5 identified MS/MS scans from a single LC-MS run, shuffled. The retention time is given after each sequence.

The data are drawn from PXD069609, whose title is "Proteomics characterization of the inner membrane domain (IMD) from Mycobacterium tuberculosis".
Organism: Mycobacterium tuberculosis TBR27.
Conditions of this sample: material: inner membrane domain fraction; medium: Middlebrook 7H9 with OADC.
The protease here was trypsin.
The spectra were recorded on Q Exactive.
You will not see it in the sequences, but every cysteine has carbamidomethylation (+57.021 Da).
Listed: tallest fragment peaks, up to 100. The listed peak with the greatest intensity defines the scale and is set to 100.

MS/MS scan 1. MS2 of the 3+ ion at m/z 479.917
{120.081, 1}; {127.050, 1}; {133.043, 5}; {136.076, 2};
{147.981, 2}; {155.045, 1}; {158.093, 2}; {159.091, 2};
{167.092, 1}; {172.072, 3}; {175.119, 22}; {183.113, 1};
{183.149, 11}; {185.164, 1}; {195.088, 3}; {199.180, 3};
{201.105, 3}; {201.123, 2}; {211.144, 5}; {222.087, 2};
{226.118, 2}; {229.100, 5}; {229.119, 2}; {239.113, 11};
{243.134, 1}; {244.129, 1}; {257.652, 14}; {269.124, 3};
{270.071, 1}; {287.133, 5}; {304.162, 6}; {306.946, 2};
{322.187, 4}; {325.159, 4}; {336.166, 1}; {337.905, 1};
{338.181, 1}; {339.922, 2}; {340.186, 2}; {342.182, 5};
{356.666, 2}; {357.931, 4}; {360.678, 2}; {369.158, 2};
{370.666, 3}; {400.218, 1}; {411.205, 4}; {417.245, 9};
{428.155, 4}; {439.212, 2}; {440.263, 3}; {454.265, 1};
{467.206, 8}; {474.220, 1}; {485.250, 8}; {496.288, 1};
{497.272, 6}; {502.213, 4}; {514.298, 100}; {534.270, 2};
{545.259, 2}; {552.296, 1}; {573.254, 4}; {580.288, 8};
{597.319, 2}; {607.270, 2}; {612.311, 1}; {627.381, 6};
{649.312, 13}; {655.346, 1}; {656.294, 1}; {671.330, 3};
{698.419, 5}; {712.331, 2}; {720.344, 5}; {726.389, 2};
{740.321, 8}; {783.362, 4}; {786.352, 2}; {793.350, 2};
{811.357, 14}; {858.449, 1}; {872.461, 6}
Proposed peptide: THPMLCALPIER (secure, 99%)
Identified fragments: 133.043 immonium C(cam), 158.093 y1-NH3+, 175.119 y1+, 183.149 internal-LP-CO, 201.105 internal-PM-CO, 211.144 internal-LP, 229.100 internal-PM, 239.113 b2+, 243.134 internal-IE, 257.652 y4++, 287.133 y2-NH3+, 304.162 y2+, 336.166 b3+, 340.186 internal-PIE, 342.182 internal-PML, 370.666 b6++, 400.218 y3-NH3+, 417.245 y3+, 439.212 a4+, 467.206 b4+, 496.288 y4-H2O+, 497.272 y4-NH3+, 502.213 internal-PMLC, 514.298 y4+, 552.296 a5+, 573.254 internal-PMLCA, 580.288 b5+, 627.381 y5+, 698.419 y6+, 712.331 a6+, 740.321 b6+, 783.362 a7+, 793.350 b7-H2O+, 811.357 b7+, 858.449 y7+
Retention time: 50.5 min

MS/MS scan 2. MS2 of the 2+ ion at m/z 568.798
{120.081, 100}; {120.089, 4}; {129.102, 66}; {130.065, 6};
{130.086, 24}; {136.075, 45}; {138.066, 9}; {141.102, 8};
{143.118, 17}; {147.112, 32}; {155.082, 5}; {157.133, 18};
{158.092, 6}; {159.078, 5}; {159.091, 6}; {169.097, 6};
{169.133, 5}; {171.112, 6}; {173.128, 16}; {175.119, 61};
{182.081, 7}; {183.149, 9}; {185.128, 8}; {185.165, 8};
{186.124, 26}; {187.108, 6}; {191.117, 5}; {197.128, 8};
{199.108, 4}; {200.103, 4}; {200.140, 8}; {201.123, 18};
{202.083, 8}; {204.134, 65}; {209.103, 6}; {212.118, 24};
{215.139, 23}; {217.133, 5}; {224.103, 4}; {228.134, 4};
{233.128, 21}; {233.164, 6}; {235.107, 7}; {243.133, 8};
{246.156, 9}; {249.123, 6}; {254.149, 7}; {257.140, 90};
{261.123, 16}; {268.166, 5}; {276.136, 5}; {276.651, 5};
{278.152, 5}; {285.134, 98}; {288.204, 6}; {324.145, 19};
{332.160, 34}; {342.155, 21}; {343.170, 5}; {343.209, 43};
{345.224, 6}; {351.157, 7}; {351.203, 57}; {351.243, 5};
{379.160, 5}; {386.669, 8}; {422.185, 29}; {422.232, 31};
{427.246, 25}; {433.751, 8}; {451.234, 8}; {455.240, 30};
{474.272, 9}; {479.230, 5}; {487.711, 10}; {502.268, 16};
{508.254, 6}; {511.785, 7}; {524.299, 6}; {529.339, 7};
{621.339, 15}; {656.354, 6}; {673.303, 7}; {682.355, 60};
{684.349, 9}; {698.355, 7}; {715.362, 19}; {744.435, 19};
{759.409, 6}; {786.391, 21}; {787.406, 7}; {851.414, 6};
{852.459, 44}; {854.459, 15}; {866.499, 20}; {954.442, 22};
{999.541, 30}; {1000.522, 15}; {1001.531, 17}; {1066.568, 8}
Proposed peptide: HFGLPYAFGK (secure, 99%)
Identified fragments: 120.081 immonium F, 129.102 y1-H2O+, 130.086 y1-NH3+, 136.075 immonium Y, 143.118 internal-GL-CO, 147.112 y1+, 171.112 internal-GL, 186.124 y2-H2O+, 187.108 y2-NH3+, 204.134 y2+, 233.128 internal-PY-CO, 235.107 internal-YA, 257.140 a2+, 261.123 internal-PY, 268.166 internal-GLP, 276.136 internal-AFG, 276.651 b5++, 285.134 b2+, 324.145 b3-H2O+, 332.160 internal-PYA, 342.155 b3+, 351.203 y3+, 427.246 a4+, 455.240 b4+, 479.230 internal-PYAF, 682.355 y6+, 715.362 b6+, 786.391 b7+, 787.406 b7+ isotope, 852.459 y8+
Retention time: 55.8 min

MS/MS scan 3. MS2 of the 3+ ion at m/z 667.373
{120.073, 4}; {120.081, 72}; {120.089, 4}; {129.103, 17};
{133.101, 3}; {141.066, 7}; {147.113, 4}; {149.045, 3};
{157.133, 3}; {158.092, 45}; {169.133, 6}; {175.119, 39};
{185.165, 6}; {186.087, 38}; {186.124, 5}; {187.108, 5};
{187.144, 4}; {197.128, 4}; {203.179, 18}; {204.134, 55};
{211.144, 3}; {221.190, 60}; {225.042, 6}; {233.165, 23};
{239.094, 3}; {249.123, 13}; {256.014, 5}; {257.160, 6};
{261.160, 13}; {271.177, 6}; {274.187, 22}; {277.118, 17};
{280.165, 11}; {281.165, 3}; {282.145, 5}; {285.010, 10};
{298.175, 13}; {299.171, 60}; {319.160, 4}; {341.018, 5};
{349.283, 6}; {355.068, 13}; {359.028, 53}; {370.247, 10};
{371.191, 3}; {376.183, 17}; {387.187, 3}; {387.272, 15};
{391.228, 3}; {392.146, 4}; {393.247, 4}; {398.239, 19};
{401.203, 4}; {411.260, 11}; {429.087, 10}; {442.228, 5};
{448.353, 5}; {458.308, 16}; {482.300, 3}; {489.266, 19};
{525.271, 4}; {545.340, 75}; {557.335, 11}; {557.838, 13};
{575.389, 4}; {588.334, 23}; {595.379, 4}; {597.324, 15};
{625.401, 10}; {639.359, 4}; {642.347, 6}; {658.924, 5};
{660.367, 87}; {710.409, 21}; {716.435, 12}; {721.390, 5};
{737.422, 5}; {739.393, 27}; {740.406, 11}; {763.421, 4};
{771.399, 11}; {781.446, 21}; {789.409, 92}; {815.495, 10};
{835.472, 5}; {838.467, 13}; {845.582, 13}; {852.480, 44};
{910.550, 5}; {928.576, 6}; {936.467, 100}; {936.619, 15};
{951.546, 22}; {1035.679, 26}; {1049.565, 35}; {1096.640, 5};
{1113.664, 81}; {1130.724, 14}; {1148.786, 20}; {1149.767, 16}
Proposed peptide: LPVTLADAAVLFEDSALVR (secure, 99%)
Identified fragments: 120.081 immonium F, 158.092 y1-NH3+, 169.133 internal-PV-CO, 175.119 y1+, 197.128 internal-PV, 211.144 b2+, 233.165 internal-LF-CO, 249.123 internal-FE-CO, 257.160 y2-NH3+, 261.160 internal-LF, 274.187 y2+, 277.118 internal-FE, 280.165 internal-PVT-H2O, 281.165 internal-PVT-H2O isotope, 298.175 internal-PVT, 370.247 y3-NH3+, 371.191 internal-LADA, 387.187 internal-DSAL, 387.272 y3+, 392.146 internal-FED, 393.247 b4-H2O+, 401.203 internal-TLAD, 411.260 b4+, 458.308 y4+, 482.300 internal-PVTLA, 489.266 internal-VLFE, 545.340 y5+, 595.379 b6+, 597.324 y17+++, 642.347 y6-H2O+, 660.367 y6+, 710.409 b7+, 771.399 y7-H2O+, 781.446 b8+, 789.409 y7+, 852.480 b9+, 936.467 y8+, 951.546 b10+, 1049.565 y9+
Retention time: 94.4 min

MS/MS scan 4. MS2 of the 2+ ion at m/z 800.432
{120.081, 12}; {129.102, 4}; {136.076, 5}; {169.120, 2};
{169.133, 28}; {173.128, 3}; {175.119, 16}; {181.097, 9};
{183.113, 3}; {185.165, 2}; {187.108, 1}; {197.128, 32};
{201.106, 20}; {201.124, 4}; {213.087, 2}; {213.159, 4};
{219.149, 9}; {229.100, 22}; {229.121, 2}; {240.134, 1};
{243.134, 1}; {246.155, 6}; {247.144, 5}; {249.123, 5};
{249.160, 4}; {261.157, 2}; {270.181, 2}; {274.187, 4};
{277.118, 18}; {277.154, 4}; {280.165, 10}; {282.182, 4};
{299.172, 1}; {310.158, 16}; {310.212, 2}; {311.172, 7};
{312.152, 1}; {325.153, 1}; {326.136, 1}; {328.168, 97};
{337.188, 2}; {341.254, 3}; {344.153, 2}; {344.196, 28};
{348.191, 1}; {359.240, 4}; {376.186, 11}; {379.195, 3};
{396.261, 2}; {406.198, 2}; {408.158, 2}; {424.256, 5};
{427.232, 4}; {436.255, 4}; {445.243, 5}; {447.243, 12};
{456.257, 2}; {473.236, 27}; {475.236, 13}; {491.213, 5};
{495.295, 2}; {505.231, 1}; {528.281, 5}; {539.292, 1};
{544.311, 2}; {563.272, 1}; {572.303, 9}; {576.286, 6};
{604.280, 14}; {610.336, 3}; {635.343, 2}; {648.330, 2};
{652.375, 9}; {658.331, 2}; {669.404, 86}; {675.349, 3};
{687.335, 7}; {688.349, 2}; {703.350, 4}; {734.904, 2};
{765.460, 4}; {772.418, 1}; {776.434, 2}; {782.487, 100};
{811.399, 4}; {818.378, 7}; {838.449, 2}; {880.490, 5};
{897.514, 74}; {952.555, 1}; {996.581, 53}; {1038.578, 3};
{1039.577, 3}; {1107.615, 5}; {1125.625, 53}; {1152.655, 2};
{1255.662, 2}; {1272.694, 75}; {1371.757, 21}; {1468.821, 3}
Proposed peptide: MPVFEVDLPVNIAR (secure, 99%)
Identified fragments: 120.081 immonium F, 169.133 internal-PV-CO, 175.119 y1+, 197.128 internal-PV, 201.106 a2+, 201.124 internal-EV-CO, 219.149 internal-VF-CO, 229.100 b2+, 229.121 internal-EV, 246.155 y2+, 247.144 internal-VF, 249.123 internal-FE-CO, 277.118 internal-FE, 299.172 internal-NIA, 310.158 b3-H2O+, 310.212 internal-LPV, 311.172 internal-PVN, 328.168 b3+, 344.196 internal-PVF, 359.240 y3+, 376.186 internal-VFE, 424.256 internal-LPVN, 447.243 a4+, 456.257 y4-NH3+, 473.236 internal-PVFE, 475.236 b4+, 491.213 internal-FEVD, 495.295 internal-PVNIA, 572.303 internal-PVFEV, 576.286 a5+, 604.280 b5+, 652.375 y6-NH3+, 669.404 y6+, 675.349 a6+, 687.335 internal-PVFEVD, 688.349 internal-PVFEVD isotope, 703.350 b6+, 734.904 y13++, 765.460 y7-NH3+, 782.487 y7+, 818.378 b7+, 880.490 y8-NH3+, 897.514 y8+, 996.581 y9+, 1107.615 y10-H2O+, 1125.625 y10+, 1255.662 y11-NH3+, 1272.694 y11+, 1371.757 y12+, 1468.821 y13+
Retention time: 76.0 min

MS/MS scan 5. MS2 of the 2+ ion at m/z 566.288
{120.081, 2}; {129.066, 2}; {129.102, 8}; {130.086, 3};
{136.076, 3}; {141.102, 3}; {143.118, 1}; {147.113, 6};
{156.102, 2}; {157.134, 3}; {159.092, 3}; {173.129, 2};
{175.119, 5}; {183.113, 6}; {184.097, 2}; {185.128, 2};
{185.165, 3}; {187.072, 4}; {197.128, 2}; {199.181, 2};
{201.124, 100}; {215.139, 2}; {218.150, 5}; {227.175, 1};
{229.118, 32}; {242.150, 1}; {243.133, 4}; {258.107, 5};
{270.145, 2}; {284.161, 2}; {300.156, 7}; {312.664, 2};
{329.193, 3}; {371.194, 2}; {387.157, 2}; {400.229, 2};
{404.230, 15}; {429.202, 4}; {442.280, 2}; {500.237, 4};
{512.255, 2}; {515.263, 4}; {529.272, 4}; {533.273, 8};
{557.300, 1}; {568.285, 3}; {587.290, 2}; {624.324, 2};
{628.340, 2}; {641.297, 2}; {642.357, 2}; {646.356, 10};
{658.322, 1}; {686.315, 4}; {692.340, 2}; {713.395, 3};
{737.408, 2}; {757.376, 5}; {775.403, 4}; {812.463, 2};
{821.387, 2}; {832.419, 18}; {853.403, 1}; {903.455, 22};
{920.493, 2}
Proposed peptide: DLAGEIEWAK (secure, 99%)
Identified fragments: 129.066 internal-AG, 129.102 y1-H2O+, 130.086 y1-NH3+, 147.113 y1+, 157.134 internal-LA-CO, 159.092 immonium W, 185.128 internal-LA, 187.072 internal-GE, 201.124 a2+, 215.139 internal-EI-CO, 218.150 y2+, 229.118 b2+, 242.150 internal-LAG, 243.133 internal-EI, 258.107 internal-AGE, 300.156 b3+, 371.194 internal-LAGE, 404.230 y3+, 429.202 internal-GEIE, 515.263 y4-H2O+, 533.273 y4+, 628.340 y5-H2O+, 646.356 y5+, 775.403 y6+, 832.419 y7+, 903.455 y8+
Retention time: 57.5 min